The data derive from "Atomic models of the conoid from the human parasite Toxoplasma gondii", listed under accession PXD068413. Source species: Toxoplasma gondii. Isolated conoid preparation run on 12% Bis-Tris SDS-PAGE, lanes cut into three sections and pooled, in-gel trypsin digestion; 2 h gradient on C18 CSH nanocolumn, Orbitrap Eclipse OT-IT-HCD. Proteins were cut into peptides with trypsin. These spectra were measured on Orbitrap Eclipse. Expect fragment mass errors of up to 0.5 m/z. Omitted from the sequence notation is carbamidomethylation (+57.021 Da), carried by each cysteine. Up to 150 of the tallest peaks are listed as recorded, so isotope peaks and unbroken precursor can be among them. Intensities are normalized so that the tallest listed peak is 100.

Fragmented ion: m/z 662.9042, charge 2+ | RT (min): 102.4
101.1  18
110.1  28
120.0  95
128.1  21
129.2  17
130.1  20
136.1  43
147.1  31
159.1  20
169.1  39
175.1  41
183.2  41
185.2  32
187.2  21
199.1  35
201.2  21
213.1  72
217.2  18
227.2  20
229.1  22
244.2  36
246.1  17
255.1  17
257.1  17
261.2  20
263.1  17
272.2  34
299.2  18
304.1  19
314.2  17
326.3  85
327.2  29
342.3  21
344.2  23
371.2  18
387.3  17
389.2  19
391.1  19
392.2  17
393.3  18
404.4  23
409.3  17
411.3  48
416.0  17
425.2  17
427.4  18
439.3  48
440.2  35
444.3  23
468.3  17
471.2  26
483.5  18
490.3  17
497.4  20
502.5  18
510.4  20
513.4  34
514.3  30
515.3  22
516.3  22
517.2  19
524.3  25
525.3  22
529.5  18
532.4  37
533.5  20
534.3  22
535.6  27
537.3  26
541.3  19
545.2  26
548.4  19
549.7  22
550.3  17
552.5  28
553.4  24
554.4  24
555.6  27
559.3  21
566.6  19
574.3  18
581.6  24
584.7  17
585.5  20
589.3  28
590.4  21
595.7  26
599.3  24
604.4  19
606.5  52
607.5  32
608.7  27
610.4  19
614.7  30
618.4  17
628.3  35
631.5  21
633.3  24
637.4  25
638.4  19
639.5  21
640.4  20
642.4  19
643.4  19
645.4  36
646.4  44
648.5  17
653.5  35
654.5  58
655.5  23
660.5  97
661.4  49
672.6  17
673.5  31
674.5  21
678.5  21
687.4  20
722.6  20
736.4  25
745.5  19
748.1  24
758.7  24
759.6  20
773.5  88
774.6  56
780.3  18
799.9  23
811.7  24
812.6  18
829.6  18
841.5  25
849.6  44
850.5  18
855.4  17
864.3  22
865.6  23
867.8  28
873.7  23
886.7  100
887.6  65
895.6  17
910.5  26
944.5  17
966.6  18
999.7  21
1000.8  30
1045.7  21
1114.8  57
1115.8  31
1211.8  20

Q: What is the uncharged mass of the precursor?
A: Neutral mass: 1323.794 Da; formula: (m/z − 1.00728) × 2.

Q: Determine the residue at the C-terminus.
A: Arginine, R.

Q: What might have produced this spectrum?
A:
  LPDILLFQLPR [0.99]

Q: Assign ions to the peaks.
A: {"120.0": "immonium F", "175.1": "y1", "183.2": "a2", "272.2": "y2", "326.3": "b3", "439.3": "b4", "513.4": "y4", "534.3": "b5-H2O", "552.5": "b5", "606.5": "y10++", "660.5": "y5", "661.4": "y5 isotope", "773.5": "y6", "774.6": "y6 isotope", "886.7": "y7", "887.6": "y7 isotope", "999.7": "y8", "1114.8": "y9", "1115.8": "y9 isotope", "1211.8": "y10"}

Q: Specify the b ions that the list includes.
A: b3, b4 and b5.